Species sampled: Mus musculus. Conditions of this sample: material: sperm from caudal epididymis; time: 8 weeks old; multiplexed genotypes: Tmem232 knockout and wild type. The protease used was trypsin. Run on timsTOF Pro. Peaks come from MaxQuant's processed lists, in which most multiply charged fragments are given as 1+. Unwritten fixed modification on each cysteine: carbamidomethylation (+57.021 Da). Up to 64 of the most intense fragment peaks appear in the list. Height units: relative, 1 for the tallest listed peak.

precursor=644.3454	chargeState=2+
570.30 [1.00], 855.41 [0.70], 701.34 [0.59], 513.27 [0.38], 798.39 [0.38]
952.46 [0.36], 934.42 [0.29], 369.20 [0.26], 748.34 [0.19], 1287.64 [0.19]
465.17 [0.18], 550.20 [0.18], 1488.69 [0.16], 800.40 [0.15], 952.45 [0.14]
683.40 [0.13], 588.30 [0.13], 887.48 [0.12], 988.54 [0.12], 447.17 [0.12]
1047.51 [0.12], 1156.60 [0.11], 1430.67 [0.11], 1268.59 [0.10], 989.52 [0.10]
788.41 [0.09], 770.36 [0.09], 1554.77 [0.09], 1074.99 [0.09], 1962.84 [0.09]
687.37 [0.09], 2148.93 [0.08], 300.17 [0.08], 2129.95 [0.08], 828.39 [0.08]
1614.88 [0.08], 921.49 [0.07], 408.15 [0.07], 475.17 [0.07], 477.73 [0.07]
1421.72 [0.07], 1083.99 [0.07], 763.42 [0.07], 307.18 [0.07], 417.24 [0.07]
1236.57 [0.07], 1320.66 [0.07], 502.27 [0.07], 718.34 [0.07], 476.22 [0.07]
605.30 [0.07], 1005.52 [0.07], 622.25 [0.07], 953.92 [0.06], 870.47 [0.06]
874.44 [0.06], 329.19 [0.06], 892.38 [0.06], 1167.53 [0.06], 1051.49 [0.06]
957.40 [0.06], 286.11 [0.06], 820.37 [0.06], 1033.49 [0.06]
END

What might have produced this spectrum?
IWTVTVSPEQK
Confidence in the match: very high

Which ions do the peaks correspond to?
b2 (300.17), y5-H2O (570.30), y5 (588.30), y6 (687.37), y7 (788.41), y8-NH3 (870.47), y8 (887.48), y9 (988.54), y10-H2O (1156.60)

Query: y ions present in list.
y5, y6, y7, y8 and y9.

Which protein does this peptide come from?
(Lyso)-N-acylphosphatidylethanolamine lipase (Abhd4, Q8VD66), residues 56 to 66.

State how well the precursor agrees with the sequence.
The error is -8.4 ppm relative to the theoretical m/z of 644.3508.